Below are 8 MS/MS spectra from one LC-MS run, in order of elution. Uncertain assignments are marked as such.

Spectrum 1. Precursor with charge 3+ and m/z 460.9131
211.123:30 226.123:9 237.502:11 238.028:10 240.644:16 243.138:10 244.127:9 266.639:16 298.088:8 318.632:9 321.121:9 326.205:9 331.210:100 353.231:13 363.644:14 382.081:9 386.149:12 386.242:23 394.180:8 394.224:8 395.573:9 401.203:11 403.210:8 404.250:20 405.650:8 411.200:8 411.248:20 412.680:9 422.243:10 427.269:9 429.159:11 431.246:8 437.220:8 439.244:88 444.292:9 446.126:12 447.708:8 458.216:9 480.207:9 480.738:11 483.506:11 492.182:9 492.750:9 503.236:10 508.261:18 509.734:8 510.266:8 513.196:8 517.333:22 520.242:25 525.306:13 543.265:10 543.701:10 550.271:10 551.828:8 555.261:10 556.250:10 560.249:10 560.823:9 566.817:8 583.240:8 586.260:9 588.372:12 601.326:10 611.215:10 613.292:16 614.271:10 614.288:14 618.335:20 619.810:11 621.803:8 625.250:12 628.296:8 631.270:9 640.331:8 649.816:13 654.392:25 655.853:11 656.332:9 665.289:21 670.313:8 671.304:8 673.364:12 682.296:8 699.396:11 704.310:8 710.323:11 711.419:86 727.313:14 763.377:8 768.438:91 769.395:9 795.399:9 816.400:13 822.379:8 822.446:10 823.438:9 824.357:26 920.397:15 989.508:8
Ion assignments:
  331.210 y3+ +GVR
  444.292 y4+ +L
  654.392 y6+ +N(-17.03)L
  711.419 y7+ +G
  768.438 y8+ +G
  439.244 b4+
  613.292 b5+ +C(+71.04)
  670.313 b6+ +G
  824.357 b8+ +GN(-17.03)
  412.680 b8++
  427.269 y4-NH3+
  211.123 b2-NH3+
  920.397 b9-NH3+
  411.248 a4+
  386.149 internal PNC(+71.04)
Best hit: ARPNC(+71.04)GGN(-17.03)LLGVR (0.75); or other (0.25)
Measured neutral mass: 1379.717 Da

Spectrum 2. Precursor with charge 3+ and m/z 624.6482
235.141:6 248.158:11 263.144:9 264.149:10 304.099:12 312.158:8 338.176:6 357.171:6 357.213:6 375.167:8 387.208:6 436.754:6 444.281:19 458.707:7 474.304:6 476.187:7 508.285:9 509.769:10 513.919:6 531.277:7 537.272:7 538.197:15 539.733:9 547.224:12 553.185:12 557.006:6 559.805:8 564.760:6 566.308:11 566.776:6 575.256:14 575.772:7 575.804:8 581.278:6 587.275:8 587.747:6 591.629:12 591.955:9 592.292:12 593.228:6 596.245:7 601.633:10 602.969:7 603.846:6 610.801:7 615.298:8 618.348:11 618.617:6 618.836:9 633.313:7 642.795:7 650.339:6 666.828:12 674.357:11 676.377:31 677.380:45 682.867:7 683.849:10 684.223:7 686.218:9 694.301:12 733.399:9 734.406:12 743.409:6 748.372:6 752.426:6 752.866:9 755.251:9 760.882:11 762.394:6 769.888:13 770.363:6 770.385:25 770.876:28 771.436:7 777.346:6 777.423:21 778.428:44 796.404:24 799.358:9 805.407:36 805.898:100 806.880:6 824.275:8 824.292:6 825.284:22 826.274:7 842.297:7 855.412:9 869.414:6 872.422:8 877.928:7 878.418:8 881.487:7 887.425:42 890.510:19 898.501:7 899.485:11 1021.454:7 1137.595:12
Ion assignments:
  248.158 y2+ +TK
  444.281 y4+ +PV
  618.348 y6+ +SS
  682.867 y13++
  769.888 y14++ +C(+71.04)
  805.407 y15++ +A
  537.272 y15+++
  591.629 y16+++ +Y
  263.144 b2+ +VY
  357.213 y7-H2O++
  771.436 y8-NH3+
  898.501 y9-H2O+
  899.485 y9-NH3+
  559.805 y11-H2O++
  674.357 y13-NH3++
  760.882 y14-H2O++
  796.404 y15-H2O++
  877.928 y16-H2O++
  878.418 y16-NH3++
  235.141 a2+
Best hit: VYAC(+71.04)EVT(-18.01)HQGLSSPVTK (0.45); or VYAC(+71.04)E(-18.01)VTHQGLSSPVTK (0.30); or other (0.25)
Measured neutral mass: 1870.923 Da

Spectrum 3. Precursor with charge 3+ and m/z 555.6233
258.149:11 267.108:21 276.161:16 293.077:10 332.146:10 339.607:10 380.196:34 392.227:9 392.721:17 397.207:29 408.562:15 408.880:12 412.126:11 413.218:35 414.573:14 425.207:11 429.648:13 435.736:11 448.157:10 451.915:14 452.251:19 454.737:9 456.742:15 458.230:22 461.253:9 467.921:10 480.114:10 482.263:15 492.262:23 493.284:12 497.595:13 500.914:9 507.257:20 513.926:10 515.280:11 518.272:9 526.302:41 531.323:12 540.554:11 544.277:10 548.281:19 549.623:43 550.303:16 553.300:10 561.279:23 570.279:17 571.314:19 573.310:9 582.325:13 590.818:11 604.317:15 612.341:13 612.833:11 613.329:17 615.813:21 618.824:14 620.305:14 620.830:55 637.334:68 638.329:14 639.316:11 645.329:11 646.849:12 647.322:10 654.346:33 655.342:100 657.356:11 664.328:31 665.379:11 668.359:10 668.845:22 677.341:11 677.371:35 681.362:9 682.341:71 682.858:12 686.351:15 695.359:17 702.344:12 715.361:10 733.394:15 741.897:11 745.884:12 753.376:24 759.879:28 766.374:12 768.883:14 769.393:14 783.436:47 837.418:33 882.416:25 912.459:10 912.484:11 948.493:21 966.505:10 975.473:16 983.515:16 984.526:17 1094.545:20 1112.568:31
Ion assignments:
  276.161 y2+ +EK
  413.218 y3+ +H
  526.302 y4+ +L
  655.342 y5+ +E
  783.436 y6+ +K
  392.227 y6++
  912.484 y7+ +E
  456.742 y7++
  983.515 y8+ +A
  492.262 y8++
  1112.568 y9+ +E
  620.830 y10++ +K
  677.371 y11++ +L
  451.915 y11+++
  741.897 y12++ +E
  425.207 b4+
  553.300 b5+ +K
  682.341 b6+ +E
  753.376 b7+ +A
  882.416 b8+ +E
  570.279 b10++ +KE
  695.359 b12++ +LH
  759.879 b13++ +E
  258.149 y2-H2O+
  637.334 y5-H2O+
  966.505 y8-NH3+
  1094.545 y9-H2O+
  668.359 y11-H2O++
  733.394 y12-NH3++
  664.328 b6-H2O+
  561.279 b10-H2O++
  686.351 b12-H2O++
  397.207 a4+
  654.346 a6+
  549.623 p-H2O+++
  267.108 internal HE
  380.196 internal ELH
  452.251 y11+++ 13C
  984.526 y8+ 13C
Best hit: E(-18.01)AELKEAEKELHEK (0.80); or EAE(-18.01)LKEAEKELHEK (0.10)
Measured neutral mass: 1663.848 Da

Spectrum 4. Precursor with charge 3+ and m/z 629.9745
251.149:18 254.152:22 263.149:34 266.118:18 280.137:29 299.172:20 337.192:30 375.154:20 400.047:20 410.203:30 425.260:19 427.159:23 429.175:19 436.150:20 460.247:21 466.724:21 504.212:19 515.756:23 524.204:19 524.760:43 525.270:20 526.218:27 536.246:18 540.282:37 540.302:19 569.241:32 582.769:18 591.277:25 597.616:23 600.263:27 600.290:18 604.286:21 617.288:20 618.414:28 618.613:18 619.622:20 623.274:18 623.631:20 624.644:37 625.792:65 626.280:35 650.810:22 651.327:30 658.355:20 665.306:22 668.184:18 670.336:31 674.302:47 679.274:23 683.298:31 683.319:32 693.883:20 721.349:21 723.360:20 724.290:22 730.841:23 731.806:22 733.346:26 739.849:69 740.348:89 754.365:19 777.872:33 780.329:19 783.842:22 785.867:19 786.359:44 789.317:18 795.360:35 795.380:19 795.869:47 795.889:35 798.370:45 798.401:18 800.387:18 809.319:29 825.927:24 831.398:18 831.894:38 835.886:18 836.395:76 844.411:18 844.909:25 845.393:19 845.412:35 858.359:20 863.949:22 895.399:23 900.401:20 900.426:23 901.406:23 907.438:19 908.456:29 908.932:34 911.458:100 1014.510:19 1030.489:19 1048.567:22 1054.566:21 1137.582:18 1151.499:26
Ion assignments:
  425.260 y3+ +IHR
  540.282 y4+ +D
  798.370 y6+ +EE
  911.458 y7+ +L
  524.760 y8++ +H
  625.792 y10++ +SD
  683.298 y11++ +D
  739.849 y12++ +L
  795.360 y13++ +Q(-17.03)
  844.909 y14++ +V
  908.932 y15++ +Q
  299.172 b3+ +AQV
  410.203 b4+ +Q(-17.03)
  651.327 y5-H2O+
  1030.489 y8-H2O+
  515.756 y8-H2O++
  674.302 y11-H2O++
  730.841 y12-H2O++
  786.359 y13-H2O++
  835.886 y14-H2O++
  836.395 y14-NH3++
  900.401 y15-NH3++
  740.348 y12++ 13C
  795.869 y13++ 13C
  845.412 y14++ 13C
Best hit: AQVQ(-17.03)LDSDHLEEDIHR (0.90)
Error: +13.7 ppm | Explained intensity: 38% | Measured neutral mass: 1886.902 Da

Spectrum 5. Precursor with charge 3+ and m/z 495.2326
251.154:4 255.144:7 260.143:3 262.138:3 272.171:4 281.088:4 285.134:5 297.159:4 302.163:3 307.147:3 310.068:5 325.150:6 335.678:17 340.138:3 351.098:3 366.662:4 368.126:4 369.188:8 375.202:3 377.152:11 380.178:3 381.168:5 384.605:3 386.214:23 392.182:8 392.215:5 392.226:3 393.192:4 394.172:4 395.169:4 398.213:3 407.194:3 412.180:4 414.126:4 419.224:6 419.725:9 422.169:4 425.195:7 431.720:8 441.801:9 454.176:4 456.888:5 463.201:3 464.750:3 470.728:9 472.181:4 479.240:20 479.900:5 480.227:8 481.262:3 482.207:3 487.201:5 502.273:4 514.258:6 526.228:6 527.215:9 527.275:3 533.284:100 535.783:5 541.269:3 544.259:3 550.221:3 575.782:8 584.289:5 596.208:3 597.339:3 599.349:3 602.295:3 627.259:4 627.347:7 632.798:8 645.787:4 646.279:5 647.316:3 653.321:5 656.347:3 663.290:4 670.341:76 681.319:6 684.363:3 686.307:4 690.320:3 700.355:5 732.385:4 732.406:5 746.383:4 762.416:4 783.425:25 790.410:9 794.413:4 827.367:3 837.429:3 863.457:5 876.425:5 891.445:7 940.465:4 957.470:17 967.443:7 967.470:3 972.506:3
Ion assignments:
  272.171 y2+ +PR
  386.214 y3+ +N
  533.284 y4+ +F
  670.341 y5+ +H
  335.678 y5++
  783.425 y6+ +L
  392.215 y6++
  957.470 y7+ +C(+71.04)
  479.240 y7++
  535.783 y8++ +L
  584.289 y9++ +N(-17.03)
  456.888 y11+++ +SN
  414.126 b4+
  527.215 b5+ +L
  255.144 y2-NH3+
  369.188 y3-NH3+
  653.321 y5-NH3+
  470.728 y7-NH3++
  527.275 y8-NH3++
  575.782 y9-NH3++
  632.798 y10-NH3++
  646.279 b11-H2O++
  285.134 internal HF
  325.150 internal NN(-17.03)L
  412.180 internal SNN(-17.03)L
  425.195 internal C(+71.04)LH
Best hit: DSNN(-17.03)LC(+71.04)LHFNPR (0.70); or DSN(-17.03)NLC(+71.04)LHFNPR (0.05); or other (0.25)
Measured neutral mass: 1482.676 Da

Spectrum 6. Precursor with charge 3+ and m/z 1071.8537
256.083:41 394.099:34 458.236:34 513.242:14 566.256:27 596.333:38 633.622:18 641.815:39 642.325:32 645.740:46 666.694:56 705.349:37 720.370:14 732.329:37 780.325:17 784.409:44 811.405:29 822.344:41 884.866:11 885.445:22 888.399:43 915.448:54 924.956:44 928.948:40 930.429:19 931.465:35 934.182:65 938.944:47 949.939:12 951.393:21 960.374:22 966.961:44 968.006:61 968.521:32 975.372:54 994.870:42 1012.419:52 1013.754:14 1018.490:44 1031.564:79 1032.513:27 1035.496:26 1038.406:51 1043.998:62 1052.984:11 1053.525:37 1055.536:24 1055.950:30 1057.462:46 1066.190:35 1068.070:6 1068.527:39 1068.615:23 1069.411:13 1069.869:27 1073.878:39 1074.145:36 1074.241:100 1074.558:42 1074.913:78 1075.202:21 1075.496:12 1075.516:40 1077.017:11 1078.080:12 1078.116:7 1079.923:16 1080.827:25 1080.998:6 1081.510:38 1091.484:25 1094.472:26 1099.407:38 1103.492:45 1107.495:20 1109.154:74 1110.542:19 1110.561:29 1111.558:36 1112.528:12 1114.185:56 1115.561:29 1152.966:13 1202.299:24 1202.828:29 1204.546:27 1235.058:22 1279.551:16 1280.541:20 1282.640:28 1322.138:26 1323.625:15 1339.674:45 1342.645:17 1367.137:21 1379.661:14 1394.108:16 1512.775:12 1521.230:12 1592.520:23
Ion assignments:
  458.236 y4+
  1053.525 y11+
  1110.561 y12+ +G
  1282.640 y14+ +TA
  641.815 y14++
  1339.674 y15+ +G
  968.006 y22++
  1032.513 y23++ +E
  566.256 b7+
  1279.551 b14+
  888.399 b20++
  1080.998 b25++
  1322.138 b31++
  1521.230 y34-H2O++
  1075.496 b12-H2O+
  928.948 b21-H2O++
  1043.998 b24-NH3++
  1066.190 p-NH3+++
  1111.558 y12+ 13C
Best hit: GPSGPP(+15.99)GP(+15.99)DGNKGEP(+15.99)GVVGAVGTAGPSGPSGLPGER (0.30); or other (0.70)
Measured neutral mass: 3212.539 Da

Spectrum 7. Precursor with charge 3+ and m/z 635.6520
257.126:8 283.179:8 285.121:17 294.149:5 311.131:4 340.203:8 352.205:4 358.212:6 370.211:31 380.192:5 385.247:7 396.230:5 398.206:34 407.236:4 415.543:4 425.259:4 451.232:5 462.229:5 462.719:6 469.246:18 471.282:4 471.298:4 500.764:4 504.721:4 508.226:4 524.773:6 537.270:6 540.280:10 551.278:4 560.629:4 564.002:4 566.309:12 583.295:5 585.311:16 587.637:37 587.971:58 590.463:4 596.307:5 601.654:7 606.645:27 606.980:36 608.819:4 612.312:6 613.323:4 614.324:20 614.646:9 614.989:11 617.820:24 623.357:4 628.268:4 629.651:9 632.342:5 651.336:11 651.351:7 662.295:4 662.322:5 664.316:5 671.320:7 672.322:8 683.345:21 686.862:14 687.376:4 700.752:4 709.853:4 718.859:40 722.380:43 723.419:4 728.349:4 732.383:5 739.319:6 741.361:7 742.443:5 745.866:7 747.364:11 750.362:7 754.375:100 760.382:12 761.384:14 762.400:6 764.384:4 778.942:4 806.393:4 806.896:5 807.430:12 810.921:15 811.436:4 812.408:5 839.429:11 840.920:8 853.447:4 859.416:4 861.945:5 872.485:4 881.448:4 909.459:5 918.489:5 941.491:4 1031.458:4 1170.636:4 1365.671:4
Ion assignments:
  294.149 y2+ +M(+15.99)K
  407.236 y3+ +I
  761.384 y6+ +PEQ
  524.773 y8++ +MR
  617.820 y10++ +SV
  1365.671 y11+ +M
  683.345 y11++
  718.859 y12++ +A
  754.375 y13++ +A
  810.921 y14++ +I
  839.429 y15++ +G
  587.637 y16+++ +T(-18.01)
  909.459 y17++ +G
  606.645 y17+++
  285.121 b4+
  398.206 b5+ +I
  469.246 b6+ +A
  540.280 b7+ +A
  671.320 b8+ +M
  806.393 b16++
  471.298 y4-CH4SO+
  1170.636 y10-CH4SO+
  608.819 y10-H2O++
  686.862 y12-CH4SO++
  709.853 y12-H2O++
  722.380 y13-CH4SO++
  745.866 y13-NH3++
  807.430 y15-CH4SO++
  380.192 b5-H2O+
  451.232 b6-H2O+
  612.312 b13-H2O++
  741.361 b15-NH3++
  257.126 a4+
  370.211 a5+
  614.324 p-CH4SO+++
  629.651 p-H2O+++
  587.971 y16+++ 13C
  606.980 y17+++ 13C
  806.896 b16++ 13C
Best hit: SGT(-18.01)GIAAMSVMRPEQIM(+15.99)K (0.75); or S(-18.01)GTGIAAMSVMRPEQIM(+15.99)K (0.10); or other (0.15)
Measured neutral mass: 1903.934 Da

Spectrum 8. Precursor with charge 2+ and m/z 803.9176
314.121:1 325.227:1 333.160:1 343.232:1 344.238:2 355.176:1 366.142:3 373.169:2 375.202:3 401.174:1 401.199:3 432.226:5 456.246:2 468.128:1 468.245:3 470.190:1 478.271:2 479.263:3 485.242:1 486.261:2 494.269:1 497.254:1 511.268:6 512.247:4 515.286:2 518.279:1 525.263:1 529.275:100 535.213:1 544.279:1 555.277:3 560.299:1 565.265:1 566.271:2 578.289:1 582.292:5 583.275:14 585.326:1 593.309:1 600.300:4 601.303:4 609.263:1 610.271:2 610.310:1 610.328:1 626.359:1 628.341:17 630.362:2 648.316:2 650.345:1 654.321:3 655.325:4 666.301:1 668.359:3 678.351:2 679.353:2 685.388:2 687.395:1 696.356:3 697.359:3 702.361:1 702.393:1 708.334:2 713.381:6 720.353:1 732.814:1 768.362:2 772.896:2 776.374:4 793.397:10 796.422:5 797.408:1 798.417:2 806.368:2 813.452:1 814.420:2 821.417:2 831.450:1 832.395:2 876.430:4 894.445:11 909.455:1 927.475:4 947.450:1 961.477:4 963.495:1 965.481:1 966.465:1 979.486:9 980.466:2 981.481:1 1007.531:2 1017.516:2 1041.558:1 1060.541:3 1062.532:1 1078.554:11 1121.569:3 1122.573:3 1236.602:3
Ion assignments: no ion series assigned
Best hit: unidentified
Measured neutral mass: 1605.821 Da

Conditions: Sample from Homo sapiens. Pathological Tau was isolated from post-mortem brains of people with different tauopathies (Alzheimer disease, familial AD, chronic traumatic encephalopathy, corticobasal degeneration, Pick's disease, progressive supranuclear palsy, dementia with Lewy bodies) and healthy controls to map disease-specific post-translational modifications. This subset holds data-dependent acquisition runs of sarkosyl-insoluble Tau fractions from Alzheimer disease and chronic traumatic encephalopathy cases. Sample details: material: cerebral cortex; clinical group: Alzheimer disease; extract: sarkosyl-insoluble fraction. Cleaved with trypsin. Instrument | timsTOF Pro.